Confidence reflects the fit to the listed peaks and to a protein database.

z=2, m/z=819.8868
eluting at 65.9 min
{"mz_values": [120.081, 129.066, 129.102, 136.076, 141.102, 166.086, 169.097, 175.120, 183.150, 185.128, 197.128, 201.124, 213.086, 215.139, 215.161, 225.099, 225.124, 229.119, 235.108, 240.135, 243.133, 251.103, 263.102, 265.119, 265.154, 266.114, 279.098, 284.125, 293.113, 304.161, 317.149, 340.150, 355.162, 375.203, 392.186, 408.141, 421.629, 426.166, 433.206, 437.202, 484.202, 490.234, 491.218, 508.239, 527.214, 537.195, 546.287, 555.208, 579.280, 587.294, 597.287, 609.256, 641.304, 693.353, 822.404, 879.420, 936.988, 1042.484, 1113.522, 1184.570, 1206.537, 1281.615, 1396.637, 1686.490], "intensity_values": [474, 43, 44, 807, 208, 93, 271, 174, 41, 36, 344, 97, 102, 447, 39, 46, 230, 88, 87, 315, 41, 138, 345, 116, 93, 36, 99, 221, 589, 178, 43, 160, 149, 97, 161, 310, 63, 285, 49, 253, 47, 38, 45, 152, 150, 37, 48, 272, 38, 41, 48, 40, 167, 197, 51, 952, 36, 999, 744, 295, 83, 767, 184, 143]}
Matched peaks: 175.120 -> y1, 304.161 -> y2, 433.206 -> y3, 546.287 -> y4, 693.353 -> y5, 822.404 -> y6, 879.420 -> y7, 1042.484 -> y8, 1113.522 -> y9, 1184.570 -> y10, 1281.615 -> y11, 641.304 -> y11 2+, 1396.637 -> y12, 243.133 -> b2, 597.287 -> b6, 225.124 -> b2-H2O, 340.150 -> b3-H2O, 437.202 -> b4-H2O, 508.239 -> b5-H2O, 579.280 -> b6-H2O, 215.139 -> a2, 141.102 -> internal PA-CO, 169.097 -> internal PA, 201.124 -> internal ID-CO, 213.086 -> internal DP, 229.119 -> internal ID, 235.108 -> internal AY, 240.135 -> internal PAA, 284.125 -> internal DPA, 355.162 -> internal DPAA, 120.081 -> Imm-F, 136.076 -> Imm-Y
Sequence: EIDPAAYGEFLEER
P(correct): 0.99
PTMs: none; Chemical formula: C73H107N17O26; Calculated monoisotopic mass: 1637.7573 Da; Share of listed intensity explained: 69%; Stretches of unproven order: E1-I2

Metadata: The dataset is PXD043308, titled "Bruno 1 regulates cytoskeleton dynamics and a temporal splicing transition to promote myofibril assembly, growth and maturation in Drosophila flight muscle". Organism: Drosophila melanogaster. The sample: material: flight muscle. Cleaved with trypsin. Acquisition details: instrument Q Exactive HF, fragmentation HCD.